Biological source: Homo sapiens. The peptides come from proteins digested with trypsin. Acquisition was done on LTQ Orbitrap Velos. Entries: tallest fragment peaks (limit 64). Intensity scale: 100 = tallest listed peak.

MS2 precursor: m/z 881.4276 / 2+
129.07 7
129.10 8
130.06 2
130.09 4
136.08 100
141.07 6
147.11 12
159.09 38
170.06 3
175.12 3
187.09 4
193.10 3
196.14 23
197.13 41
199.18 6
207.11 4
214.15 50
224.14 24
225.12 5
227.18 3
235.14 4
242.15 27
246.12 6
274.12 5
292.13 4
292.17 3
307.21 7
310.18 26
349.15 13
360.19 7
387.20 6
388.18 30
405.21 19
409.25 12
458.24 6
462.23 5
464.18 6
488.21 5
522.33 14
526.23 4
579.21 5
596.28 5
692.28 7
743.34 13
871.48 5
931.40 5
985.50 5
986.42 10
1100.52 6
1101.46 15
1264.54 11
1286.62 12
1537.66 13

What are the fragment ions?
y1 +K at 147.11; y2 +Y at 310.18; y3 +V at 409.25; y4 +I at 522.33; y8 at 985.50; y9 +D at 1100.52; y10 +W at 1286.62; b2 +QL at 242.15; b3 +Y at 405.21; y1-18 at 129.10; y1-17 at 130.09; y2-18 at 292.17; b2-18 at 224.14; b2-17 at 225.12; b3-18 at 387.20; b3-17 at 388.18; b4-18 at 458.24; b8-18 at 931.40; a2 at 214.15; int. YQ at 292.13; int. GYQ at 349.15; int. DGYQ at 464.18; imm. Y at 136.08; imm. W at 159.09

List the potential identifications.
QLYAWDDGYQIVYK
Posterior probability: 0.99
Lower-ranked matches: -

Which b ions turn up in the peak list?
b2 and b3.

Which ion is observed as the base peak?
That peak, m/z 136.08, is imm. Y: the immonium ion of tyrosine.

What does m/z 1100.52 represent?
m/z 1100.52, ion y9, the last 9 residues (DDGYQIVYK), charge 1+.

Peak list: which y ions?
y1, y2, y3, y4, y8, y9 and y10.